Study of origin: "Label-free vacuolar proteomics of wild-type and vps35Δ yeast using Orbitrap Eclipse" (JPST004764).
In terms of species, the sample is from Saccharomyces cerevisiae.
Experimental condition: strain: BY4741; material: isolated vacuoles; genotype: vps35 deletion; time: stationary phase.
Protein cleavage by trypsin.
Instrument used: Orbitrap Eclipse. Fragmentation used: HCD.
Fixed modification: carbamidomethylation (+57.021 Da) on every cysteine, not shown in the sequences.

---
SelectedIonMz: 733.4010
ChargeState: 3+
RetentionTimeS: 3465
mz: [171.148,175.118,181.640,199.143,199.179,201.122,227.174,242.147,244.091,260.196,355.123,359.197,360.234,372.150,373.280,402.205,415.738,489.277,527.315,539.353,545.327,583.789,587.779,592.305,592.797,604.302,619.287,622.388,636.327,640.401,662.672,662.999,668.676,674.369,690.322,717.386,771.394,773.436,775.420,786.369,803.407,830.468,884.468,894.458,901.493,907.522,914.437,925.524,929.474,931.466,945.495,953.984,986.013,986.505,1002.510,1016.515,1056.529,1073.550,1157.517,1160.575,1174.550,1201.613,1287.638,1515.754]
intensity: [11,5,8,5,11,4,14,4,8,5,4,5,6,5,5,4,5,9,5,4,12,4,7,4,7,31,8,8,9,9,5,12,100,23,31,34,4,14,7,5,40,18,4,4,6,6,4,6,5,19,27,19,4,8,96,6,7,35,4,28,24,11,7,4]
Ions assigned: 260.20 [y2] | 373.28 [y3] | 545.33 [y5] | 674.37 [y6] | 773.44 [y7] | 901.49 [y8] | 1016.52 [y9] | 1073.55 [y10] | 1160.58 [y11] | 986.51 [y19++] | 227.17 [b2] | 539.35 [b5] | 640.40 [b6] | 925.52 [b9] | 527.32 [y5-H2O] | 884.47 [y8-NH3] | 1056.53 [y10-NH3] | 771.39 [y15-NH3++] | 622.39 [b6-H2O] | 907.52 [b9-H2O] | 199.18 [a2]
Proposed peptide: ILLQATPSTLSGDQVEGDLLK
Match probability: 0.99
Other possibilities: none found
Elemental formula: C96H164N24O34
Precursor error: -1.4 ppm
Matched intensity: 26%
Bonds covered: 13 of 20
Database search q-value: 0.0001
Source protein: Vacuolar zinc transporter COT1 (COT1, P32798)
Position in protein: 302-322
Species: Saccharomyces cerevisiae
Residues whose order the peaks leave open: L3-A5, P7-T9, G17-D18, L20-K21